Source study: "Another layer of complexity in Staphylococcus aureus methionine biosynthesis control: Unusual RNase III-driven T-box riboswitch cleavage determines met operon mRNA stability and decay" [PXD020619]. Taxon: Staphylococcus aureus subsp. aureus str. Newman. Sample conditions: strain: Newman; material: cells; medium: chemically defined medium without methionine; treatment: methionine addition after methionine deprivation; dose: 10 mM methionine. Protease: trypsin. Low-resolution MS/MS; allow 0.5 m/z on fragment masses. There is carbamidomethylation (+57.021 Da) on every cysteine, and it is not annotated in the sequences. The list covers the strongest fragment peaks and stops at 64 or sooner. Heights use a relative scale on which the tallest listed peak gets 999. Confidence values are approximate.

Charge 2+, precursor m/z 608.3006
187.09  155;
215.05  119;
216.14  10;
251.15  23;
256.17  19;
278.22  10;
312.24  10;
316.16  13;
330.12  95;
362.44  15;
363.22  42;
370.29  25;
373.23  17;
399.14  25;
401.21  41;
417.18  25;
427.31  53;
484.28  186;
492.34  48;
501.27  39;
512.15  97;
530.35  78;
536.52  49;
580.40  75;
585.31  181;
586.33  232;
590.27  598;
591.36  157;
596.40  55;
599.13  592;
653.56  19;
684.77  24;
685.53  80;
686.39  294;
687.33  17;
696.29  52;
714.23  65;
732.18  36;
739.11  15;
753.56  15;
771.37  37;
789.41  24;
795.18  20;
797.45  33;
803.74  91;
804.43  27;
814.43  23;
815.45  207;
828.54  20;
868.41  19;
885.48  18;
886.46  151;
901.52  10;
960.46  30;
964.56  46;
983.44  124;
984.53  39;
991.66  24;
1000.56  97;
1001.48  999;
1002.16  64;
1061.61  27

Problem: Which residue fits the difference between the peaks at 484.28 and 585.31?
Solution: Taking the difference yields 101.03, in agreement with threonine (T), residue mass 101.05.

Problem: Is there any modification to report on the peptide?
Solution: Yes, list a heavy SILAC label on K12.

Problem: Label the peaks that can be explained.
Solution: 256.17 y2, 370.29 y3, 427.31 y4, 484.28 y5, 585.31 y6, 686.39 y7, 815.45 y8, 886.46 y9, 1001.48 y10, 501.27 y10^2, 215.05 b2, 330.12 b3, 401.21 b4, 530.35 b5, 789.41 b8, 960.46 b10, 1061.61 b11, 797.45 y8-H2O, 868.41 y9-H2O, 983.44 y10-H2O, 512.15 b5-H2O, 771.37 b8-H2O, 187.09 a2, 599.13 precursor-H2O^2, 687.33 y7 isotope

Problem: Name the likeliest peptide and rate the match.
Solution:
  TIDAETTGGNTK[Label:13C(6)15N(2)] (confident, 99%)

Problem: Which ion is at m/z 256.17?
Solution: The peak at m/z 256.17 is the ion y2, which here means the last 2 residues (TK), charge 1+.